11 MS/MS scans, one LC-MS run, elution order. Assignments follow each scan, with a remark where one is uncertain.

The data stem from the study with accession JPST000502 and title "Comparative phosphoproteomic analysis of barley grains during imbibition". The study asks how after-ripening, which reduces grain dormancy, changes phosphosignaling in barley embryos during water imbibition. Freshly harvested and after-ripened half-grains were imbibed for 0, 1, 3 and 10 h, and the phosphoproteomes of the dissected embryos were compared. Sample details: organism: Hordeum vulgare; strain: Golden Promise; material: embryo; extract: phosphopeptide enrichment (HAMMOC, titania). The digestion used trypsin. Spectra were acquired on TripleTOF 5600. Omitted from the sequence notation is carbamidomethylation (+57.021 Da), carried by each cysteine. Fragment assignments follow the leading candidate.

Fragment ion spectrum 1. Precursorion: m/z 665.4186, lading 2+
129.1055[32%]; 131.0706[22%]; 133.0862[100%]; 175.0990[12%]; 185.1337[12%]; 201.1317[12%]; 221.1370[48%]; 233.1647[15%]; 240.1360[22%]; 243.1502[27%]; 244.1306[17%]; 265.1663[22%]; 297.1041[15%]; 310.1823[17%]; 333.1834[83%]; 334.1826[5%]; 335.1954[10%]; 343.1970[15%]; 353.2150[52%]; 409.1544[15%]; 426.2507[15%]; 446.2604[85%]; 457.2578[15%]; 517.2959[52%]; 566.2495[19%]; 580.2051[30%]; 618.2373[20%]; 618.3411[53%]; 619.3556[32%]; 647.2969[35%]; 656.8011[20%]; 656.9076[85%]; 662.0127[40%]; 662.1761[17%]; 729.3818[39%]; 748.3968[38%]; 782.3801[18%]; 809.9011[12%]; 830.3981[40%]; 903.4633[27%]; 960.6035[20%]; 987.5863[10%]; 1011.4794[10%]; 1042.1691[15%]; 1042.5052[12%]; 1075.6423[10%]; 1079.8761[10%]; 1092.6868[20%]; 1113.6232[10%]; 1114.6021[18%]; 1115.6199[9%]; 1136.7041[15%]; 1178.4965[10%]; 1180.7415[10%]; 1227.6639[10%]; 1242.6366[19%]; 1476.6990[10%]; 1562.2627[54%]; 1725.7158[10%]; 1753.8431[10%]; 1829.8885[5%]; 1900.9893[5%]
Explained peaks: none
Likeliest peptide: unidentified
Observed mass: 1328.823 Da

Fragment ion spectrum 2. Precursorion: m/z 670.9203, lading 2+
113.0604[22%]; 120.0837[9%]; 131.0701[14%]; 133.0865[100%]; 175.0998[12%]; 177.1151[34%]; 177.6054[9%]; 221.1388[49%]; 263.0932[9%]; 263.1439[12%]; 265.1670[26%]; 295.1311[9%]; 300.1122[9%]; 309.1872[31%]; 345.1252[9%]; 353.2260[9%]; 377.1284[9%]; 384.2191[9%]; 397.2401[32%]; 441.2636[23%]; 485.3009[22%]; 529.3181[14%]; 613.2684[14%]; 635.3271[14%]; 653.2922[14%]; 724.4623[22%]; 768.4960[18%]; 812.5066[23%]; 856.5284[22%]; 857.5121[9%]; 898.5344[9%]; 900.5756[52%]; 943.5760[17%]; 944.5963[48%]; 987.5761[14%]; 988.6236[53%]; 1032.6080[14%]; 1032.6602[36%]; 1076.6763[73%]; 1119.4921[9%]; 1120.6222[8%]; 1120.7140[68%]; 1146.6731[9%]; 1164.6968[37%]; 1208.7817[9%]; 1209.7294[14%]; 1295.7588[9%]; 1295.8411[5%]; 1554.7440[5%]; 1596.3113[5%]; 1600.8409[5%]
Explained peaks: none
Likeliest peptide: no peptide assigned
Observed mass: 1339.826 Da

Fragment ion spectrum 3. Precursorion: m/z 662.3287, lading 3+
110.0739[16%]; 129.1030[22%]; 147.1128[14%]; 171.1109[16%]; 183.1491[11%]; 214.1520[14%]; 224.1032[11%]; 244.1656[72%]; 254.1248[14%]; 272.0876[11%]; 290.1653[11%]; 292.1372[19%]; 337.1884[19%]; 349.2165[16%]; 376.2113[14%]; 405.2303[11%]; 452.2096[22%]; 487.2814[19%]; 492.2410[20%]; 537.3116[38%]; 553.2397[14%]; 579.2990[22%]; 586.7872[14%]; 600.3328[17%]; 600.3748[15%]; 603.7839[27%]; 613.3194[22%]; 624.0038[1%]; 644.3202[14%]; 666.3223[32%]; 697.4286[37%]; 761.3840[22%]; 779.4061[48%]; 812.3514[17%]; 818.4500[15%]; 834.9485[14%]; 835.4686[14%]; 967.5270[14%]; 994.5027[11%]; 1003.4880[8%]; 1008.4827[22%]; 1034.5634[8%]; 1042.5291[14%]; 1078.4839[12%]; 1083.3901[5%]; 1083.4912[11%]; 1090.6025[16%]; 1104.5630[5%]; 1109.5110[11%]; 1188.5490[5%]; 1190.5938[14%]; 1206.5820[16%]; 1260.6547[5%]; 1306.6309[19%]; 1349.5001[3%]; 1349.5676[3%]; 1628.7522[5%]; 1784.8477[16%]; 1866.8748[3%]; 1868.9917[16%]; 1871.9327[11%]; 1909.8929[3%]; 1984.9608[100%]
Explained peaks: 110.0739: H immonium, 129.1030: y1-H2O, 147.1128: y1, 244.1656: y2, 349.2165: y7++, 487.2814: y5, 600.3748: y6, 603.7839: y12++, 644.3202: b14-H3PO4++, 666.3223: b7, 697.4286: y7, 761.3840: b8-H2O, 779.4061: b8, 1008.4827: y10, 1109.5110: y11, 1188.5490: y12-H2O, 1190.5938: b13-H3PO4, 1206.5820: y12, 1784.8477: y18
Likeliest peptide: LSSSPHGIPTGSS(ph)PIGSVPK, moderate, 65%; or LSSSPHGIPTGS(ph)SPIGSVPK, very weak, 30%
Positional isomers that this scan does not fully resolve.
Observed mass: 1983.964 Da

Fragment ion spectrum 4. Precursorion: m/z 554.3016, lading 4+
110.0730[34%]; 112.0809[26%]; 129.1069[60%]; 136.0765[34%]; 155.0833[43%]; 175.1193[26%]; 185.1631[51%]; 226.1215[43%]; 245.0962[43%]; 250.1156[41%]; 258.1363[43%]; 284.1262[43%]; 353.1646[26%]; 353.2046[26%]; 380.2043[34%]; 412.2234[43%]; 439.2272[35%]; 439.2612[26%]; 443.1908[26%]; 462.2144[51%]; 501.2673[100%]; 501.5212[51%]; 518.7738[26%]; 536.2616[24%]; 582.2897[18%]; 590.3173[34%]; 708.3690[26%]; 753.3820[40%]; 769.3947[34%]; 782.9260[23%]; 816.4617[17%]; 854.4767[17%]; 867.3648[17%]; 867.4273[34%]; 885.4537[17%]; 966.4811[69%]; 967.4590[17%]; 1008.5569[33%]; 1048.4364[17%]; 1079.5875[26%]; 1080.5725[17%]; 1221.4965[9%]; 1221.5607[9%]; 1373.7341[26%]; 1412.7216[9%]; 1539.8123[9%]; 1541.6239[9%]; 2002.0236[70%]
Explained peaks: 136.0765: Y immonium, 185.1631: a2, 226.1215: internal GPA, 284.1262: internal PAD, 412.2234: internal PADK, 462.2144: y4, 501.2673: y18++++, 501.5212: y18++++ 13C, 590.3173: y5, 753.3820: y6, 782.9260: y13++, 867.4273: y7, 966.4811: y8, 1079.5875: y9, 2002.0236: y18
Likeliest peptide: VIPGPADKPM(ox)IIVNYKGEEK, strong, 90%
Elemental formula: C100H164N24O30S | Observed mass: 2213.177 Da

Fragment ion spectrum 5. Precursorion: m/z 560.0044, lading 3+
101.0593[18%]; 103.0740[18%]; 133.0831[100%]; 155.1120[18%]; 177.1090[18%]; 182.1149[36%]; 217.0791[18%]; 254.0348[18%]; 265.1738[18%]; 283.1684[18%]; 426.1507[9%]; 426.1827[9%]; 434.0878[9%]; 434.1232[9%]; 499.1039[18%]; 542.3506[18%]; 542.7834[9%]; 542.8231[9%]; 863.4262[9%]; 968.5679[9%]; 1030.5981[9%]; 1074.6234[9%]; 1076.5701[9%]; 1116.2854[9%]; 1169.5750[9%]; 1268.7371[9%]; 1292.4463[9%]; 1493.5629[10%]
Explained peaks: none
Likeliest peptide: no confident match
Observed mass: 1676.991 Da

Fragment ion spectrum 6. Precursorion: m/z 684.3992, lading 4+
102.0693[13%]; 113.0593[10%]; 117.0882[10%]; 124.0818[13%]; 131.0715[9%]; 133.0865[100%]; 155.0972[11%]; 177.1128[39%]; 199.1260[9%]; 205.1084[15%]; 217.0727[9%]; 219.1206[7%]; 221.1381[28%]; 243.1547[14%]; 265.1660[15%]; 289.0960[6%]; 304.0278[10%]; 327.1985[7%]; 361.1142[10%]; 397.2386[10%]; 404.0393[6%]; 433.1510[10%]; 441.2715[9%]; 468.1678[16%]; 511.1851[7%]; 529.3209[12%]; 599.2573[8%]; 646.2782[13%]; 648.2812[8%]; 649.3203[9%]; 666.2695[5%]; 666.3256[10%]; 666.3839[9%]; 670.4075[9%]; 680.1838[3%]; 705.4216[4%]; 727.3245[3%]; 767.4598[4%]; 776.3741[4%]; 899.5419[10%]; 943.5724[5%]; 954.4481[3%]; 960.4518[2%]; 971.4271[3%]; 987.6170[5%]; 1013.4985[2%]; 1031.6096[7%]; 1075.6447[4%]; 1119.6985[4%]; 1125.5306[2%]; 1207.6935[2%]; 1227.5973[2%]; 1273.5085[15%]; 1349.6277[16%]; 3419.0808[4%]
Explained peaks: none
Likeliest peptide: no peptide assigned
Observed mass: 2733.568 Da

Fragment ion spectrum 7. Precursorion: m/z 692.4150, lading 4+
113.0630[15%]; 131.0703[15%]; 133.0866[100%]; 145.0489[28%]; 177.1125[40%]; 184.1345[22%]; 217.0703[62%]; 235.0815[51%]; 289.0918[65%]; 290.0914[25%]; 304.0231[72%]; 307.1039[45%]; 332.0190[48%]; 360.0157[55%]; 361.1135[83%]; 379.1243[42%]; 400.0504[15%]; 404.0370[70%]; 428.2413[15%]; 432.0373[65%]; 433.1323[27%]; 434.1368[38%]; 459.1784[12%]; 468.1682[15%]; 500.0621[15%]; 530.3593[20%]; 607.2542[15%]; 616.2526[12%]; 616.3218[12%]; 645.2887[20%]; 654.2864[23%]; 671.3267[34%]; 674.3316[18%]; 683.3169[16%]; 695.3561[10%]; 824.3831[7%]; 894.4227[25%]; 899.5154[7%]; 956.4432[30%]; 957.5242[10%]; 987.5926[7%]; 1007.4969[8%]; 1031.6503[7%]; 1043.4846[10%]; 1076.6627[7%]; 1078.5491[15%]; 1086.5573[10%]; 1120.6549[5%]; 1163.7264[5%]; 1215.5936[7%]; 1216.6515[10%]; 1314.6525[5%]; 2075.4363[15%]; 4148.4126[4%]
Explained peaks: none
Likeliest peptide: no reliable match
Observed mass: 2765.631 Da

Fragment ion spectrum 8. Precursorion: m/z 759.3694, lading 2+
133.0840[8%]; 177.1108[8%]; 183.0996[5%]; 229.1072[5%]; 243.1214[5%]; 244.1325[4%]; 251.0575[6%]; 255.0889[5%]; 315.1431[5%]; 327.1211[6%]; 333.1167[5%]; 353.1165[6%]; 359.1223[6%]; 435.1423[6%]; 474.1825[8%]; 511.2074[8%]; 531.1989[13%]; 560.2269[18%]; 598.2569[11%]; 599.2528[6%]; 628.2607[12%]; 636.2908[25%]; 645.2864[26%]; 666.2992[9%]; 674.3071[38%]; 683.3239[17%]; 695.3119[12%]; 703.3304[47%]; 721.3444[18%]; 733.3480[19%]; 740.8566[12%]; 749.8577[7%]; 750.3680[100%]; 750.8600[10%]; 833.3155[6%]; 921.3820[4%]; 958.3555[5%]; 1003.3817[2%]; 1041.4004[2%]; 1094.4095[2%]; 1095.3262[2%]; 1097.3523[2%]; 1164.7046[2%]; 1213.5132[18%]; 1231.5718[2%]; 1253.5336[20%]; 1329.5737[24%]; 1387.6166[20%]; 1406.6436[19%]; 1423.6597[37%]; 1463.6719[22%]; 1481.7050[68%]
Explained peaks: none
Likeliest peptide: not identified
Observed mass: 1516.724 Da

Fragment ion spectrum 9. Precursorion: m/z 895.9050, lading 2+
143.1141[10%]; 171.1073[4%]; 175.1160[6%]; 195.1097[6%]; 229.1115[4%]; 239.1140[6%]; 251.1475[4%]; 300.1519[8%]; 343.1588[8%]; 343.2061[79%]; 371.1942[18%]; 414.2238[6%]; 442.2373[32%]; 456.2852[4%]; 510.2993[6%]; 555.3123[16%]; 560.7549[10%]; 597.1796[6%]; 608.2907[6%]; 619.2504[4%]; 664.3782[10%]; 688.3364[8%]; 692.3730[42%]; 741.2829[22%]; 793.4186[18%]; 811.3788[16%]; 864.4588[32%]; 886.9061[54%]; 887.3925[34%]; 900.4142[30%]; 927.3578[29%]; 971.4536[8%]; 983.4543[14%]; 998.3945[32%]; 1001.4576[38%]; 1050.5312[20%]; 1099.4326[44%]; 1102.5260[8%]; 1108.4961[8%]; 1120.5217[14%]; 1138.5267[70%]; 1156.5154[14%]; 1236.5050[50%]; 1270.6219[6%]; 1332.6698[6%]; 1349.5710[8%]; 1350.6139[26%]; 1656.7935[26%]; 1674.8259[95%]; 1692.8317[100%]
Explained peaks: 175.1160: y1, 239.1140: internal HT, 300.1519: b3, 343.2061: y3, 371.1942: b4, 442.2373: b5, 555.3123: b6, 664.3782: a7, 692.3730: b7, 741.2829: y7, 793.4186: b8, 864.4588: b9, 886.9061: precursor-H2O++, 887.3925: precursor-NH3++, 900.4142: y10-H3PO4, 927.3578: y9, 998.3945: y10, 1001.4576: y11-H3PO4, 1050.5312: b11, 1099.4326: y11, 1138.5267: y12-H3PO4, 1236.5050: y12, 1349.5710: y13, 1350.6139: b15-H3PO4
Likeliest peptide: AVEAALHTAGEGSSS(ph)PAR, strong, 90%; or AVEAALHTAGEGS(ph)SSPAR, very weak, 5%
Positional isomers that this scan does not fully resolve.
Elemental formula: C70H116N23O30P | Observed mass: 1789.795 Da

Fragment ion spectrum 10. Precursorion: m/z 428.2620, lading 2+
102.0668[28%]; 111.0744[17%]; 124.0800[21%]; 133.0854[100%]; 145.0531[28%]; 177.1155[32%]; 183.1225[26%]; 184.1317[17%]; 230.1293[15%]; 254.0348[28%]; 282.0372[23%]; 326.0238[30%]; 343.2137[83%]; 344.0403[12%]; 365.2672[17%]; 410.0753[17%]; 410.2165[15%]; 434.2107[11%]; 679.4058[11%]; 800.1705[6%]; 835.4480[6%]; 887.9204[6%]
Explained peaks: none
Likeliest peptide: unidentified
Observed mass: 854.509 Da

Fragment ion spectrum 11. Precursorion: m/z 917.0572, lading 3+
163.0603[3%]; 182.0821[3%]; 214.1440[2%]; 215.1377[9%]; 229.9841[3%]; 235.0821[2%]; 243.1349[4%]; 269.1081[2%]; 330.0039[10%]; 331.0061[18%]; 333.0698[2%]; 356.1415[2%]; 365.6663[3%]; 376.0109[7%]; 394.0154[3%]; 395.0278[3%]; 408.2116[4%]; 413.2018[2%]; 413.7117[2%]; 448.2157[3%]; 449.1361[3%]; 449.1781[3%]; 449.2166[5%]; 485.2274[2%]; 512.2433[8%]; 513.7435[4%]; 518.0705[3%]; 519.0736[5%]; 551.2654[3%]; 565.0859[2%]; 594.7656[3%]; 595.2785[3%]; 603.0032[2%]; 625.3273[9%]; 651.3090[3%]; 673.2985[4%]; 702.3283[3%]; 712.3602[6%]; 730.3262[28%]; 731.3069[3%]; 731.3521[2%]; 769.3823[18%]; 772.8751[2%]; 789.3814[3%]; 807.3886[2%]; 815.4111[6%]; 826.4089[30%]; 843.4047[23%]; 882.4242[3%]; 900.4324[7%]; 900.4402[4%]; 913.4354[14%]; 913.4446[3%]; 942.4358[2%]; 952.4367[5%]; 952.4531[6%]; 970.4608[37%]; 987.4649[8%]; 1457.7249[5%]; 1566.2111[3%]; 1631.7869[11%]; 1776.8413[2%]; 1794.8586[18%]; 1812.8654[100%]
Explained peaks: none
Likeliest peptide: no reliable match
Observed mass: 2748.150 Da